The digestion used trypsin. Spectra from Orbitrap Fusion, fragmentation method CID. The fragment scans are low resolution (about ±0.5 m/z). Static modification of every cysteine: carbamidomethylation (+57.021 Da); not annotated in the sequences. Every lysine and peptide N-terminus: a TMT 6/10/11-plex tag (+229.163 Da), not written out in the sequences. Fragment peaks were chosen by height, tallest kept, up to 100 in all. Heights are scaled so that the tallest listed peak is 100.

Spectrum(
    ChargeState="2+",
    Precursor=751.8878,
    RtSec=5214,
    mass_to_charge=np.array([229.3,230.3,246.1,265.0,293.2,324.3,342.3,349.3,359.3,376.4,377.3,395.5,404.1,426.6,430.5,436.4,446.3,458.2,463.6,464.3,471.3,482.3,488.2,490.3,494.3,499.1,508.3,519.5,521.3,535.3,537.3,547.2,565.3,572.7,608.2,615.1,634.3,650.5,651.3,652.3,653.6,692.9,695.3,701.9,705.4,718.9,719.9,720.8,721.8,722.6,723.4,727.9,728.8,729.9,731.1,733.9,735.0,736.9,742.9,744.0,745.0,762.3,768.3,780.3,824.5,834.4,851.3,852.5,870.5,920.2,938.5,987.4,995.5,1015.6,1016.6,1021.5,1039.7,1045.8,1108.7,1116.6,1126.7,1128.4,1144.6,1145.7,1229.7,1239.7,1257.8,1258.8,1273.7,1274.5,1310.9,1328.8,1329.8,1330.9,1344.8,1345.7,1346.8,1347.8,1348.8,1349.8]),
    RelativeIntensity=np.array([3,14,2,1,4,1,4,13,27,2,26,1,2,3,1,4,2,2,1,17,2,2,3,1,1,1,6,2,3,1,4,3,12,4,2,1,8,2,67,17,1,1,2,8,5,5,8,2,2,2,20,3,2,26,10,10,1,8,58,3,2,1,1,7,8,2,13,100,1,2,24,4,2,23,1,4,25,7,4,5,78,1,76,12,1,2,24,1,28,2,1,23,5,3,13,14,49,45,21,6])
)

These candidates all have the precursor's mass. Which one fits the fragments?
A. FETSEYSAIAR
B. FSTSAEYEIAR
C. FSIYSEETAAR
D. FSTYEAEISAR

B fits best.

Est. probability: 0.99
Fragment annotation:
246.1: y2
342.3: y3-NH3
349.3: a1
359.3: y3
377.3: b1
436.4: a2
464.3: b2
488.2: y4
537.3: a3
547.2: b3-H2O
565.3: b3
651.3: y5
705.4: b5-H2O
723.4: b5
742.9: precursor-H2O 2+
824.5: a6
852.5: b6
938.5: y8
1015.6: b7
1016.6: b7 iso1
1021.5: y9-H2O
1039.7: y9
1108.7: y10-H2O
1116.6: a8
1126.7: y10
1144.6: b8
1145.7: b8 iso1
1239.7: b9-H2O
1257.8: b9
1258.8: b9 iso1
1328.8: b10
1329.8: b10 iso1